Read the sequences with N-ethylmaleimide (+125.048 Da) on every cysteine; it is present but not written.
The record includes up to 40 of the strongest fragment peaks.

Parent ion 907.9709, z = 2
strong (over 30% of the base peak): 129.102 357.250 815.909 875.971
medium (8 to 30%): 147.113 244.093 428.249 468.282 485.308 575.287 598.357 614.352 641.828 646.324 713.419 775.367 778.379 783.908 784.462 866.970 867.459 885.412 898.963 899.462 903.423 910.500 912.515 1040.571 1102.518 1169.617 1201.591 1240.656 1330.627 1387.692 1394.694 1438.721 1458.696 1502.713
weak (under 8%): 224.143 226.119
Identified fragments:
129.102,y1-18
147.113,y1
226.119,internal-QP
357.250,y3
428.249,b4
468.282,y4-17
485.308,y4
575.287,b5
614.352,y5
646.324,b6
713.419,y6
775.367,b7
778.379,b14^2
783.908,y14-64^2
784.462,y7
815.909,y14^2
875.971,precursor-64^2
885.412,b8-18
898.963,precursor-18^2
899.462,precursor-17^2
903.423,b8
912.515,y8
1040.571,y9
1102.518,b10
1169.617,y10
1201.591,b11
1240.656,y11
1330.627,b12
1387.692,y12
1394.694,b13-64
1438.721,y13-64
1458.696,b13
1502.713,y13
Shortlist:
1) ALKDM[Oxidation]AEQQAVEQPLK (99%)
Modifications: oxidation on M5
Formula: C77H131N21O27S
Calculated monoisotopic mass: 1813.9244 Da
Share of listed intensity explained: 91%
Bonds covered: 14 of 15
Measured neutral mass: 1813.927 Da

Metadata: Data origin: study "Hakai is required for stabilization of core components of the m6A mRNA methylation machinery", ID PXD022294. This sample is of Drosophila melanogaster origin. Conditions of this sample: strain: S2R+; material: cells; genotype: control knockdown (lacZ dsRNA). Digestion of the proteins employed trypsin. Spectra were acquired by HCD fragmentation; the instrument was Q Exactive Plus.